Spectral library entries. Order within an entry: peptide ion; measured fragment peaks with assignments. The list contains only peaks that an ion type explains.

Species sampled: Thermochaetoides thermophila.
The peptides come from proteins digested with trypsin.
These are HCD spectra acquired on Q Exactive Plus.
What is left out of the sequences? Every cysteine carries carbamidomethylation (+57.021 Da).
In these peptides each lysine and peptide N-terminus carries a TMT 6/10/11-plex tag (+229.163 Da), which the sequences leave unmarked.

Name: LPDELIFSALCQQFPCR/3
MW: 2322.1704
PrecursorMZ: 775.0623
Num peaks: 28
120.080 25 Imm-F
175.119 10 y1
230.170 9 tag ion
289.096 7 int CQ
343.253 12 b1
415.174 8 y3-17
432.201 48 y3
555.332 9 b3
579.270 21 y4
684.375 44 b4
707.328 14 y5
769.465 5 a5
797.459 100 b5
818.359 6 y6-17
835.387 18 y6
882.551 5 a6
910.543 51 b6
995.417 43 y7
1057.611 9 b7
1108.500 21 y8
1126.636 6 b8-18
1144.643 7 b8
1179.536 11 y9
1197.670 6 b9-18
1215.682 8 b9
1266.569 15 y10
1328.765 6 b10
1413.637 10 y11
Certainty: 0.99

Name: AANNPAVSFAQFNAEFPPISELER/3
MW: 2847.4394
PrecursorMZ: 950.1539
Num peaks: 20
120.080 20 Imm-F
175.118 11 y1
230.169 15 tag ion
470.757 14 y8^2+
600.328 49 b4
633.319 16 y5
768.419 38 b6
839.495 9 a7
843.455 17 y7
867.488 46 b7
936.508 22 b8-18
940.507 100 y8
954.518 21 b8
1087.575 38 y9
1101.583 10 b9
1172.623 20 b10
1216.619 24 y10
1287.652 11 y11
1300.685 11 b11
1401.701 14 y12
Certainty: 0.99

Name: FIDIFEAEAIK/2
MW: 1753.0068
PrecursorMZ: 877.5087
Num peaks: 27
120.080 3 Imm-F
230.170 55 tag ion
349.243 13 a1
376.275 56 y1
377.238 39 b1
462.328 7 a2
489.359 21 y2
490.323 19 b2
560.396 29 y3
605.348 100 b3
689.439 15 y4
718.432 34 b4
760.475 27 y5
837.507 4 a5
865.503 22 b5
868.505 14 prec-18^2+
889.518 24 y6
966.549 5 a6
994.543 28 b6
1036.586 39 y7
1065.580 23 b7
1149.669 41 y8
1166.620 5 a8
1194.621 32 b8
1264.697 25 y9
1265.664 32 b9
1377.782 18 y10
Certainty: 0.99

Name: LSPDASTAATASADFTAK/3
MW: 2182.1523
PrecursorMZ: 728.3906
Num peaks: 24
173.092 13 int TA
230.170 25 tag ion
274.102 11 int DAS
376.274 67 y1
430.285 19 b2
447.311 92 y2
548.359 97 y3
642.365 52 b4
695.428 73 y4
713.402 47 b5
782.424 28 b6-18
800.434 38 b6
810.454 100 y5
881.492 50 y6
883.471 40 b7-18
901.481 44 b7
950.516 12 y7-18
954.502 11 b8-18
968.522 83 y7
972.517 49 b8
1039.561 30 y8
1043.553 49 b9
1140.603 20 y9
1144.601 14 b10
Certainty: 0.99